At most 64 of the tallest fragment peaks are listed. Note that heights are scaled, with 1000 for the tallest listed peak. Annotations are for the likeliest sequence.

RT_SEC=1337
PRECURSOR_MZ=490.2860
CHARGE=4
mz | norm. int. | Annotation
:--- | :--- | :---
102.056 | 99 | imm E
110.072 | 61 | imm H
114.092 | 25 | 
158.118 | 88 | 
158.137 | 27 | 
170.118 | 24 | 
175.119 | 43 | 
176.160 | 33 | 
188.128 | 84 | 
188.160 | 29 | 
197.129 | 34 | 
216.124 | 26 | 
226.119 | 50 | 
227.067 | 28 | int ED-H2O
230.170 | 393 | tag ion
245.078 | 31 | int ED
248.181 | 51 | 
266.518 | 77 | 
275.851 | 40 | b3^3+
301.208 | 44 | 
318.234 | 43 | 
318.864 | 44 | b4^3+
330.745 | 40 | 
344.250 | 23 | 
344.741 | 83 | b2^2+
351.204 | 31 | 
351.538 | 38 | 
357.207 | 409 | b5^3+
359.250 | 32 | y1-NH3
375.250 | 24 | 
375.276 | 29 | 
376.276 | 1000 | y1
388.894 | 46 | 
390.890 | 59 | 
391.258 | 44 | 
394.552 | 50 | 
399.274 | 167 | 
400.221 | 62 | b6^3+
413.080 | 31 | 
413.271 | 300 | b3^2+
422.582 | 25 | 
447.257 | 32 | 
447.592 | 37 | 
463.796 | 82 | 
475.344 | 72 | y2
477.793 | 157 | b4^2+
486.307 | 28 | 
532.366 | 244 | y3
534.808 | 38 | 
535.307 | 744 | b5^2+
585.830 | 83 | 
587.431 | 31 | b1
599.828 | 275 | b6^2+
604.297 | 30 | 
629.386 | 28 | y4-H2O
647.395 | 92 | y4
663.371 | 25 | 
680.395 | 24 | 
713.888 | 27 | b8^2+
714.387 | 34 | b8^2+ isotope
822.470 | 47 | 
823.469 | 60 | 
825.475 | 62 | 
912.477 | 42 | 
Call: [TMT6plex]-K[TMT6plex]THEDELDGVK[TMT6plex]
Match probability: 0.99
PTMs: a TMT 6/10/11-plex tag on the N-terminus, a TMT 6/10/11-plex tag on K1 and a TMT 6/10/11-plex tag on K11; Elemental formula: C77[13C]12H147N18[15N]3O27; Theoretical neutral mass: 1957.1089 Da; Share of listed intensity explained: 70%; Cleavages seen: 10 of 10; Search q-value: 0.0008; Protein's organism: Mus musculus; Observed mass: 1957.115 Da; Residues whose order the peaks leave open: none

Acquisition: The sample was prepared from Mus musculus. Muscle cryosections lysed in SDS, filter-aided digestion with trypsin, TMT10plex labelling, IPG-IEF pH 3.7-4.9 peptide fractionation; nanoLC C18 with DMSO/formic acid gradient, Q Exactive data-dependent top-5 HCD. Conditions of this sample: strain: C57BL/6 background; material: tibialis anterior muscle; health: mixed: healthy and Duchenne muscular dystrophy models; time: 80 weeks of age; multiplexed genotypes: wild type, mdx, mdx52 (3 mice each); fraction: IEF fraction 72. The protein sample was treated with trypsin for digestion. MS instrument: Q Exactive | fragmentation: HCD.